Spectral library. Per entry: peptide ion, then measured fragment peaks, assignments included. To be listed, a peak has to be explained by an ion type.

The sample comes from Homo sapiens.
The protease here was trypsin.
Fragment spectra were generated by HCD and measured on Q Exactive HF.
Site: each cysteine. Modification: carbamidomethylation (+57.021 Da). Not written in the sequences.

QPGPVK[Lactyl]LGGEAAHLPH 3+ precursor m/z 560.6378
253.130[1000] "y2"
444.720[449] "y9^2"
235.119[447] "y2-18"
501.260[413] "y10^2"
661.367[344] "b6-18"
888.430[332] "y9"
252.140[314] "y4^2"
462.240[311] "b5-17"
466.591[265] "y13^3"
601.320[252] "y11^2"
461.249[230] "b5-18"
574.313[205] "y5"
323.177[192] "y6^2"
503.273[189] "y4"
209.092[187] "b2-17"
645.349[186] "y6"
254.151[184] "int GPV"
208.109[169] "b2-18"
226.119[166] "b2"
393.223[157] "int AAHL"
244.093[156] "int GGE"
280.141[155] "int AAH"
1001.503[154] "y10"
331.187[153] "b6-18^2"
454.266[136] "int GPVK[Lactyl]"
Estimated confidence: 90%

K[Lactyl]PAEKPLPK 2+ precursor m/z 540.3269
244.166[1000] "y2"
440.269[629] "y8^2"
879.529[613] "y8"
454.303[355] "y4"
782.476[296] "y7"
836.497[191] "b7"
426.235[167] "int PAEK"
298.176[152] "b2"
498.251[143] "b4"
298.140[116] "int PAE"
369.215[112] "b3"
226.155[110] "y2-18"
582.398[106] "y5"
711.437[97] "y6"
626.349[88] "b5"
Estimated confidence: 90%